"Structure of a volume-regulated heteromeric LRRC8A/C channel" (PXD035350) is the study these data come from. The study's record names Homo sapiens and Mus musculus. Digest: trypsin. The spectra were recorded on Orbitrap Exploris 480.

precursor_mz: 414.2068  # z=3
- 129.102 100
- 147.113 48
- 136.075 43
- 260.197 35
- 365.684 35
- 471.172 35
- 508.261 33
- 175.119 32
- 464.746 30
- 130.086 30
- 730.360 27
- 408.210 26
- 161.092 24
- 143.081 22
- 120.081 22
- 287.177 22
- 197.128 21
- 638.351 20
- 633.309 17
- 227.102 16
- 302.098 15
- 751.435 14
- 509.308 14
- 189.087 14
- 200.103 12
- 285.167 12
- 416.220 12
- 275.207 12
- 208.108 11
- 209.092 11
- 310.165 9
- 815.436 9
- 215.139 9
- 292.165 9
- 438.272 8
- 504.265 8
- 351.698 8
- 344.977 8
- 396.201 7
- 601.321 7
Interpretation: STDGEIEAYKK (prob. 0.99)
Formula: C53H85N13O21; Explained intensity: 40%; Cleavages seen: 7 of 10; Organism: Homo sapiens; Observed mass: 1239.599 Da; Stretches of unproven order: S1-T2, D3-E5
Explained peaks:
- 129.102 100 <y1-H2O>
- 147.113 48 <y1>
- 136.075 43 <imm Y>
- 260.197 35 <unknown>
- 365.684 35 <unknown>
- 471.172 35 <unknown>
- 508.261 33 <unknown>
- 175.119 32 <unknown>
- 464.746 30 <unknown>
- 130.086 30 <y1-NH3>
- 730.360 27 <unknown>
- 408.210 26 <unknown>
- 161.092 24 <a2>
- 143.081 22 <unknown>
- 120.081 22 <unknown>
- 287.177 22 <unknown>
- 197.128 21 <unknown>
- 638.351 20 <y5>
- 633.309 17 <unknown>
- 227.102 16 <unknown>
- 302.098 15 <internal DGE>
- 751.435 14 <y6>
- 509.308 14 <y4>
- 189.087 14 <b2>
- 200.103 12 <unknown>
- 285.167 12 <unknown>
- 416.220 12 <unknown>
- 275.207 12 <y2>
- 208.108 11 <unknown>
- 209.092 11 <unknown>
- 310.165 9 <unknown>
- 815.436 9 <unknown>
- 215.139 9 <unknown>
- 292.165 9 <unknown>
- 438.272 8 <y3>
- 504.265 8 <unknown>
- 351.698 8 <unknown>
- 344.977 8 <unknown>
- 396.201 7 <unknown>
- 601.321 7 <unknown>